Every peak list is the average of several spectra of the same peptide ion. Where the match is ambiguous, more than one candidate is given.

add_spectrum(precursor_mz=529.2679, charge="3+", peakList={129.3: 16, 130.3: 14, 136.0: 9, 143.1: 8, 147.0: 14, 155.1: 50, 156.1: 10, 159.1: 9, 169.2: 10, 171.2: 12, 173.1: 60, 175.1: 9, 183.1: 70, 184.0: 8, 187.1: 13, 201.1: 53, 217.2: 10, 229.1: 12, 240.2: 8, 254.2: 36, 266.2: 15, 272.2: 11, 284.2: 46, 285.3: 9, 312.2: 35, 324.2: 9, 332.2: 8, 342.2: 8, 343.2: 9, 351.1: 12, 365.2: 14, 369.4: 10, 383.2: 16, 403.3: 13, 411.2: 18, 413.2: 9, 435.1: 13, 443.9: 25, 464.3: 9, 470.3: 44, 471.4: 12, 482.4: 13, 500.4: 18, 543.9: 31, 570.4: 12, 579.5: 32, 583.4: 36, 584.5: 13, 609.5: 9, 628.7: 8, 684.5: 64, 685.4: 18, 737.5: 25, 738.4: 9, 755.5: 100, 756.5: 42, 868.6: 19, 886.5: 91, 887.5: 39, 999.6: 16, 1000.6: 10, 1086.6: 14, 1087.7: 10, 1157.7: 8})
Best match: EAEVASLMATLGEHK (99%)
Modifications: none | Monoisotopic mass: 1584.7818 Da | Explained intensity: 71% | Bonds covered: 12 of 14 | Order not fixed by the main ion series: E1-A2, E3-V4
Peak assignments: {"y7": 755.5, "y8": 886.5, "b2-H2O": 183.1, "y6": 684.5, "a2": 173.1, "b2": 201.1, "y2": 284.2, "y4": 470.3, "y7 iso1": 756.5, "y8 iso1": 887.5, "y5": 583.4, "b3-H2O": 312.2, "y11++": 579.5, "y10++": 543.9, "y8++": 443.9, "y7-H2O": 737.5, "b5 or y9++": 500.4, "b4-H2O": 411.2, "y6 iso1": 685.4, "y9": 999.6, "y2-H2O": 266.2, "y1": 147.0, "y10": 1086.6, "b5-H2O": 482.4, "y5 iso1": 584.5, "y4 iso1": 471.4, "y7-H2O++": 369.4, "y9 iso1": 1000.6, "y10 iso1": 1087.7, "y3": 413.2, "y7-H2O iso1": 738.4, "y11": 1157.7}

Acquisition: Species sampled: Zea mays. The spectra were recorded with HCD fragmentation. The fragment scans are low resolution (about ±0.5 m/z).